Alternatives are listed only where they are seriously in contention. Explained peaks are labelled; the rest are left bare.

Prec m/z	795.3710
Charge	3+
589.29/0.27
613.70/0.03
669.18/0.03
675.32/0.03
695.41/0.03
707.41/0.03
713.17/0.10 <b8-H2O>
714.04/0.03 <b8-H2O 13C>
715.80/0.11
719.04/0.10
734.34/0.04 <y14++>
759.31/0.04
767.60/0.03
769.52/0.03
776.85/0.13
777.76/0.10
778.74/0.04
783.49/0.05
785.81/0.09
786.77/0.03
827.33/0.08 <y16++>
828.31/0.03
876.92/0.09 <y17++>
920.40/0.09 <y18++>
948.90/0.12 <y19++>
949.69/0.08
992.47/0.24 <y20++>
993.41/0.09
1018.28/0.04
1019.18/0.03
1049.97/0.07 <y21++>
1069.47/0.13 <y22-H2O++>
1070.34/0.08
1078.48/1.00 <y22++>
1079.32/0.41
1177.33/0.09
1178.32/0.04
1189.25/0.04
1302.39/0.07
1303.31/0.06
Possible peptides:
  DIGDSGSVDAAAVQQESGIHDGQK, high
Mods: none
Intensity explained: 47%
Backbone bonds with an ion: 8 of 23
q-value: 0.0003
Organism: Ceratopteris richardii
Neutral mass: 2383.091 Da

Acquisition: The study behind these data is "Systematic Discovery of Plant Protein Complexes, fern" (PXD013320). Taxon: Ceratopteris richardii. The sample: run type: fraction series; material: frond extract; extract: native extract, size exclusion chromatography. Digestion: trypsin. Instrument for these spectra: Orbitrap Fusion. Fragment m/z values are accurate only to about 0.5.